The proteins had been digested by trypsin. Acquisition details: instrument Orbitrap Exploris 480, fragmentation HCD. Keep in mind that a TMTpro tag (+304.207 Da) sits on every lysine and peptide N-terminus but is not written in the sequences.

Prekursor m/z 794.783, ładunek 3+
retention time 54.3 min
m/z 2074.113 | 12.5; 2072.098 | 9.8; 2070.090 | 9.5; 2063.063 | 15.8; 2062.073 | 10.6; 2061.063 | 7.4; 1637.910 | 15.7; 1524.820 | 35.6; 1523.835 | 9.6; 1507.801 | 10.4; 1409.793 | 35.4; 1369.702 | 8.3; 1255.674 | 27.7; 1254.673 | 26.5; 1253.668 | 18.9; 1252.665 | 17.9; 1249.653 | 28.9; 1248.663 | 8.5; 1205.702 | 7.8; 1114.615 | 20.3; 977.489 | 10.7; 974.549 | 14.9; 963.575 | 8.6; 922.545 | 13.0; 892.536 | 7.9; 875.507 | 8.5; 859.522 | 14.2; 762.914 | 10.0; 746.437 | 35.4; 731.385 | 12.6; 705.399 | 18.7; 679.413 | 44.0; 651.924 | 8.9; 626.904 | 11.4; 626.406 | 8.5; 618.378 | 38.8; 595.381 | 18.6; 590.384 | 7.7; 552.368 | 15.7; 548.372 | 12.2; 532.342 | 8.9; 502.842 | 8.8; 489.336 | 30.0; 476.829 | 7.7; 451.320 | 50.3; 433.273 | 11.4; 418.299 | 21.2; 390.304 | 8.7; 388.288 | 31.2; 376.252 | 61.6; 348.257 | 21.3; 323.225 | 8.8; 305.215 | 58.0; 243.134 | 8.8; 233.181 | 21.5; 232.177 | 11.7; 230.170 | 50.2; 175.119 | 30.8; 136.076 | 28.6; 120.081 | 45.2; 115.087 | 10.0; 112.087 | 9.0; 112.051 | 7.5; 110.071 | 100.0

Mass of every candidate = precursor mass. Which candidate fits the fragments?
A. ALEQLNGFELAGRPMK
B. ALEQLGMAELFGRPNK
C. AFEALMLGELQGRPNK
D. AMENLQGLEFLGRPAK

ALEQLNGFELAGRPMK, choice A.

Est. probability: 99%
Ion assignments: 451.320 [y1 +K] | 679.413 [y3 +PM] | 892.536 [y5 +GR] | 963.575 [y6 +A] | 1205.702 [y8 +EL] | 1409.793 [y10 +GF] | 705.399 [y10^2+] | 1523.835 [y11 +N] | 376.252 [b1 +A] | 489.336 [b2 +L] | 618.378 [b3 +E] | 746.437 [b4 +Q] | 859.522 [b5 +L] | 875.507 [y5-NH3] | 348.257 [a1] | 590.384 [a3] | 112.087 [Imm-R-NH3] | 120.081 [Imm-F] | 305.215 [tag ion]